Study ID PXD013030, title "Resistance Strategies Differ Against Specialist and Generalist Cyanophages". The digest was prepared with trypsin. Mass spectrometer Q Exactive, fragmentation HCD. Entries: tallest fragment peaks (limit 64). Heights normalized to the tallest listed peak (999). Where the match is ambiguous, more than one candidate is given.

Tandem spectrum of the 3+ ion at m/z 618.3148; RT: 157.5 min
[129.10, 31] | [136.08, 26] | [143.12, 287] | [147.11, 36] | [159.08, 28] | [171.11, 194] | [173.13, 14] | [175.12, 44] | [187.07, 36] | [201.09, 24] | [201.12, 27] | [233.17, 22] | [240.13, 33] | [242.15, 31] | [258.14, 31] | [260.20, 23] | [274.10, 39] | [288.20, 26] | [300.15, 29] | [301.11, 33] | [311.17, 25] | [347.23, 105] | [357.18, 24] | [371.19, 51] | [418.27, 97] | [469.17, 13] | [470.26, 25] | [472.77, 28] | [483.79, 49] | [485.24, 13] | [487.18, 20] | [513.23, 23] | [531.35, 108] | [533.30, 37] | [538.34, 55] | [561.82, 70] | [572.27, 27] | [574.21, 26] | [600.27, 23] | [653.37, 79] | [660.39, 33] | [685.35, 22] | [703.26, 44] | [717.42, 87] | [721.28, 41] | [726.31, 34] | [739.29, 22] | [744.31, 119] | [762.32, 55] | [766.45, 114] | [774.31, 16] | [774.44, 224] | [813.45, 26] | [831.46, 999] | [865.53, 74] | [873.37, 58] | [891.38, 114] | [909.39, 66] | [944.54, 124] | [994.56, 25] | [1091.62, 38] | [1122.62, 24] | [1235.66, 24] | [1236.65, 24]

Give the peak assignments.
ion	m/z
y1-H2O	129.10
a2	143.12
y1	147.11
SA internal	159.08
b2	171.11
AD internal	187.07
y4-NH3++	201.12
b3-H2O	240.13
b3	258.14
y2	260.20
SAD internal	274.10
GEL internal	300.15
GGGE internal	301.11
b4-H2O	311.17
y3	347.23
GGEL internal	357.18
GELA internal	371.19
y4	418.27
y10++	472.77
b6-H2O	513.23
y5	531.35
b7-H2O	600.27
y6	660.39
y7	717.42
b9-H2O	744.31
b9	762.32
y8	774.44
y9-H2O	813.45
y9	831.46
b10-H2O	891.38
b10	909.39
y10	944.54
y11	1091.62
y13	1235.66
y13 M+1	1236.65

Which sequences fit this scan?
AVSADSSGSFIGGGELASLK
ID confidence: 0.99

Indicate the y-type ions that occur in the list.
y1, y2, y3, y4, y5, y6, y7, y8, y9, y10, y11 and y13.